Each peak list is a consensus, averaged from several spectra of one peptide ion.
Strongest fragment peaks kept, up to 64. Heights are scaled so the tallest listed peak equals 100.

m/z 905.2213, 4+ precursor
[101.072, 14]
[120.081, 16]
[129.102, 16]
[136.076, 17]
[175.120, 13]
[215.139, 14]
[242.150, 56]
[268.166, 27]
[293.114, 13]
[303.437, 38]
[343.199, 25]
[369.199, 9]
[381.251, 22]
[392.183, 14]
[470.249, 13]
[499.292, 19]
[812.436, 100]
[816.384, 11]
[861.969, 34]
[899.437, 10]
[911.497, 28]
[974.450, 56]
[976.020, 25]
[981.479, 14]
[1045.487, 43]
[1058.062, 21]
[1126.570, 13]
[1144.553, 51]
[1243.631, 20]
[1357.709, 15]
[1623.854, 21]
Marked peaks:
* 175.120 = y1+
* 369.199 = y3+
* 470.249 = y4+
* 816.384 = y7+
* 974.450 = y9+
* 1045.487 = y10+
* 1144.553 = y11+
* 1243.631 = y12+
* 1623.854 = y16+
* 812.436 = y16++
* 861.969 = y17++
* 911.497 = y18++
* 976.020 = y19++
* 242.150 = b3+
* 343.199 = b4+
* 499.292 = b6+
* 1357.709 = b14+
* 981.479 = y10-CH4SO+
* 101.072 = a2+
* 215.139 = IT internal
* 268.166 = PVA internal
* 293.114 = YE internal
* 381.251 = PVAL internal
* 392.183 = YEV internal
* 120.081 = immonium F
* 136.076 = immonium Y
Likeliest peptide: GAITGVDTSKEGLQFYEVVPVALVVAGTQM(ox)ATGHR
ID confidence: high
Elemental formula: C159H257N43O51S
Calculated mass: 3616.8559 Da
Bond coverage: 16 of 34
Source protein: Uncharacterized lipoprotein YdcL (ydcL, P64451)

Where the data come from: Sample from Escherichia coli. The method of fragmentation was HCD.